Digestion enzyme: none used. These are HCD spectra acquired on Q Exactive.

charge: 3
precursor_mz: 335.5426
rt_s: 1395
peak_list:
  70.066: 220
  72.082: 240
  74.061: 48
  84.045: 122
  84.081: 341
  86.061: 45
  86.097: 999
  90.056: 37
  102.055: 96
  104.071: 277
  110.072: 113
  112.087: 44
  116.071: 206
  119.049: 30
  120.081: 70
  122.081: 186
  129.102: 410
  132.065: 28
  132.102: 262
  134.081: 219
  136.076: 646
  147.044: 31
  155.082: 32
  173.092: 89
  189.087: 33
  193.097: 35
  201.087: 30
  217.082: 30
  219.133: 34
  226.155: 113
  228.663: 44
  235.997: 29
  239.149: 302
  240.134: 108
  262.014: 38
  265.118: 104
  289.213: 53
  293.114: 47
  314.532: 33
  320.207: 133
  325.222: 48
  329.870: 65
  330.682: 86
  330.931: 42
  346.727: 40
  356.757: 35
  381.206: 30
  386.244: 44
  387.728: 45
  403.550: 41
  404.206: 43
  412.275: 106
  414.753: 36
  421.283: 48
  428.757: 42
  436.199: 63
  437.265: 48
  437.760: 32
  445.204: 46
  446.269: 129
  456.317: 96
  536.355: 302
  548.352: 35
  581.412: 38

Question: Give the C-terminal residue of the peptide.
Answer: Leucine or isoleucine, written L/I.

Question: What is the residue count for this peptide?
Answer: Its length is 8 residues.

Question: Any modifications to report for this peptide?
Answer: No, nothing to report.

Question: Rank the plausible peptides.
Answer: YEKKPKVL (confidence 0.99)

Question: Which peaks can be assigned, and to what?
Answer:
| m/z | ion |
|---|---|
| 70.066 | Imm-P |
| 72.082 | Imm-V |
| 84.045 | Imm-E-H2O |
| 84.081 | Imm-K-NH3 |
| 86.097 | Imm-L/I |
| 102.055 | Imm-E |
| 132.102 | y1 |
| 136.076 | Imm-Y |
| 226.155 | int(KP) |
| 228.663 | y4 2+ |
| 265.118 | a2 |
| 293.114 | b2 |
| 325.222 | int(PKV) |
| 329.870 | precursor-NH3 3+ |
| 356.757 | y6 2+ |
| 386.244 | int(EKK) |
| 387.728 | b6 2+ |
| 412.275 | y7-H2O 2+ |
| 421.283 | y7 2+ |
| 428.757 | b7-NH3 2+ |
| 437.265 | b7 2+ |
| 456.317 | y4 |

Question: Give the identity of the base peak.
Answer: The peak at m/z 86.097 belongs to Imm-L/I, i.e. the immonium ion of leucine or isoleucine.